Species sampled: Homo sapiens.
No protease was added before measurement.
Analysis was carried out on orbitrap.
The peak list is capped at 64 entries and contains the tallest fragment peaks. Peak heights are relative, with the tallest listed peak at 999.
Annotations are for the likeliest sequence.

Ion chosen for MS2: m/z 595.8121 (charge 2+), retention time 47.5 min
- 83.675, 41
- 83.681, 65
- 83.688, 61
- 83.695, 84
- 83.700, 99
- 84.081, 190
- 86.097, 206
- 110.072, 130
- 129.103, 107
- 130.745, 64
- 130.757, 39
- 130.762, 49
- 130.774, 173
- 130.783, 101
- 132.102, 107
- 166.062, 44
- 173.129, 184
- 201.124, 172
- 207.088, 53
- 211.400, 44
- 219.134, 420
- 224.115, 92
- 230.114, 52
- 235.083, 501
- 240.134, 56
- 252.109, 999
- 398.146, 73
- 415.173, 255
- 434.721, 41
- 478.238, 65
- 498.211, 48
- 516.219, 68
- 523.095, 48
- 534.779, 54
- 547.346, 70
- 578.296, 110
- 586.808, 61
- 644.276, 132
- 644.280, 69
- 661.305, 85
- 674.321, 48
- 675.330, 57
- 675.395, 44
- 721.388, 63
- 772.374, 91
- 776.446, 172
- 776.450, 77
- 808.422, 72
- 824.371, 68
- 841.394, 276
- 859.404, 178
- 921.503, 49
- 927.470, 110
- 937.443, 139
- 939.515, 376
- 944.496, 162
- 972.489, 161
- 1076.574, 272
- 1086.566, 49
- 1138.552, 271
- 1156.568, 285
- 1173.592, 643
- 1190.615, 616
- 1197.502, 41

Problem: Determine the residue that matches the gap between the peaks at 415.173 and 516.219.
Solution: The match is threonine (T): gap 101.046, residue mass 101.048.

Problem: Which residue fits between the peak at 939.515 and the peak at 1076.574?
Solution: The step is 137.059; histidine (H) has residue mass 137.059 and matches it.

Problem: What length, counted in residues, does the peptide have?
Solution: 10 amino acid residues.

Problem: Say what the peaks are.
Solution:
| m/z | ion |
|---|---|
| 84.081 | Imm-K-NH3 |
| 86.097 | Imm-L/I |
| 110.072 | Imm-H |
| 132.102 | y1+ |
| 201.124 | y2-H2O+ |
| 219.134 | y2+ |
| 224.115 | a2+ |
| 230.114 | int TQ |
| 235.083 | b2-NH3+ |
| 252.109 | b2+ |
| 398.146 | b3-NH3+ |
| 415.173 | b3+ |
| 478.238 | b8-NH3++ |
| 498.211 | b4-H2O+ |
| 516.219 | b4+ |
| 547.346 | y5+ |
| 586.808 | prec-H2O++ |
| 644.280 | b5+ |
| 772.374 | b6+ |
| 776.450 | y7+ |
| 841.394 | b7-H2O+ |
| 859.404 | b7+ |
| 921.503 | y8-H2O+ |
| 939.515 | y8+ |
| 944.496 | a8+ |
| 972.489 | b8+ |
| 1076.574 | y9+ |
| 1190.615 | prec+ |

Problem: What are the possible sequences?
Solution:
- NHYTQKSLSL (99%)

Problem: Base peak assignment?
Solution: At m/z 252.109 the ion is b2+, which denotes the first 2 residues (NH), charge 1+.

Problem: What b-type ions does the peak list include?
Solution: b2, b3, b4, b5, b6, b7 and b8.

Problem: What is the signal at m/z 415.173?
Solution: Ion b3+ is the peak at m/z 415.173: the first 3 residues (NHY), charge 1+.